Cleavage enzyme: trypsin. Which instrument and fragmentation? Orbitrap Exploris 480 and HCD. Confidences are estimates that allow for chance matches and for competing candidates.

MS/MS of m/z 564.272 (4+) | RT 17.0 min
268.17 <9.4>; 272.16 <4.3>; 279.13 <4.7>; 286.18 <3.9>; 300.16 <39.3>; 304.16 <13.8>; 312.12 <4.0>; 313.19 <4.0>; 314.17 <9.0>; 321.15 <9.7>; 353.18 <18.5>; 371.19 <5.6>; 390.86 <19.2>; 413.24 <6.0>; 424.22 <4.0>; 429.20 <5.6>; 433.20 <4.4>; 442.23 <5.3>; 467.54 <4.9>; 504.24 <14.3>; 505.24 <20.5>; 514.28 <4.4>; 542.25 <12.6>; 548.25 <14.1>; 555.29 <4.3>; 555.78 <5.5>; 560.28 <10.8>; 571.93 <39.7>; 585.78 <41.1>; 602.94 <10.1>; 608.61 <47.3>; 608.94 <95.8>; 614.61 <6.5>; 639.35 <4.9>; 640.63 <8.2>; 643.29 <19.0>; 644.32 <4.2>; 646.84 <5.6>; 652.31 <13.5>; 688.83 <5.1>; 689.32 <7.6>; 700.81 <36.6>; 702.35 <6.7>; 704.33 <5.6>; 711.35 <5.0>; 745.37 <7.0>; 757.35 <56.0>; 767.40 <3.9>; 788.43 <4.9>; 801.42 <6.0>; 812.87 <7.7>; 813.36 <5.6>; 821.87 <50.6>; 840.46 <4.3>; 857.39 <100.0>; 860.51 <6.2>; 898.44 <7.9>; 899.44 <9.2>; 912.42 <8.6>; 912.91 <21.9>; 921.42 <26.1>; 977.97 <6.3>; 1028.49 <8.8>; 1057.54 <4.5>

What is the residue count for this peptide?
21 residues.

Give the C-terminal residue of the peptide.
R = arginine.

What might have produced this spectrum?
- VAELQAELDDSRGAASHAEER (0.99)

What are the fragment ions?
272.16 is a3, 300.16 is b3, 304.16 is y2, 313.19 is int. LQA, 314.17 is int. AEL, 321.15 is y5++, 353.18 is int. ELQ-H2O, 371.19 is int. ELQ, 390.86 is y11+++, 413.24 is b4, 429.20 is y12+++, 433.20 is y3, 442.23 is int. AELQ, 467.54 is y13+++, 504.24 is y4, 505.24 is y14+++, 548.25 is y15+++, 571.93 is y16+++, 585.78 is y11++, 614.61 is y17+++, 643.29 is y12++, 652.31 is y18+++, 700.81 is y13++, 757.35 is y14++, 812.87 is y15-H2O++, 813.36 is y15-NH3++, 821.87 is y15++, 857.39 is y16++, 912.42 is y17-H2O++, 912.91 is y17-NH3++, 921.42 is y17++, 977.97 is y18++